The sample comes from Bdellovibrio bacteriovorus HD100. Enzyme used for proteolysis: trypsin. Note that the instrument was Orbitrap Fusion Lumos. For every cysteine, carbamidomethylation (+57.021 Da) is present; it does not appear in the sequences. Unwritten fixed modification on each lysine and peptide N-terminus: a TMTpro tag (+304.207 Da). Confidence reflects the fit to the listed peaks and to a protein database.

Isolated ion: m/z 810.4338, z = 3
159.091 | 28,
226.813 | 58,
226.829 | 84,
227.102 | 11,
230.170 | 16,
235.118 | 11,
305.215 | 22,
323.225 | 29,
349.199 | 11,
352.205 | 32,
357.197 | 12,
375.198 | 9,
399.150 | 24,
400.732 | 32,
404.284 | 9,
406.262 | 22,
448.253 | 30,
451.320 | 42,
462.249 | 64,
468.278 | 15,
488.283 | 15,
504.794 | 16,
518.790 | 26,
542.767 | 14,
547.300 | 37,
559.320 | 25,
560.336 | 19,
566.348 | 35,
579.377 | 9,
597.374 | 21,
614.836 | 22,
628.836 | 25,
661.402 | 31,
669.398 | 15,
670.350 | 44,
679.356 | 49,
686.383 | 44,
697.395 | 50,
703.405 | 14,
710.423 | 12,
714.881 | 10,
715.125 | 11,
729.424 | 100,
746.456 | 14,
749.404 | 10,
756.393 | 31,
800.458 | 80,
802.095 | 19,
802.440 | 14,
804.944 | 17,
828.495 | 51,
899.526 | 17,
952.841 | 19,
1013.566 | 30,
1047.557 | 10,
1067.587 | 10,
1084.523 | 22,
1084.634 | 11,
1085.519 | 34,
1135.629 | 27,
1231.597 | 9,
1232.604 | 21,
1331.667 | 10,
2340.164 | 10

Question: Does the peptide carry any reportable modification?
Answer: Modifications to report: none.

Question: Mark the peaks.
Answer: {"451.320": "y1 +K", "566.348": "y2 +D", "703.405": "y3 +H", "352.205": "y3++", "800.458": "y4 +P", "400.732": "y4++", "468.278": "b1 +Y", "686.383": "b3 +FA", "1084.523": "b7", "1231.597": "b8 +F", "399.150": "int PDGE", "159.091": "W immonium", "305.215": "whole tag"}

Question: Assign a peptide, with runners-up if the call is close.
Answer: YFAPDGEFVLWPHDK
Confidence: 99%
Next best: none

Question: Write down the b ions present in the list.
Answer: b1, b3, b7 and b8.

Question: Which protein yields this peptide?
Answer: Cation:proton antiporter (Bd2084, Q6MLC8), residues 626 to 640.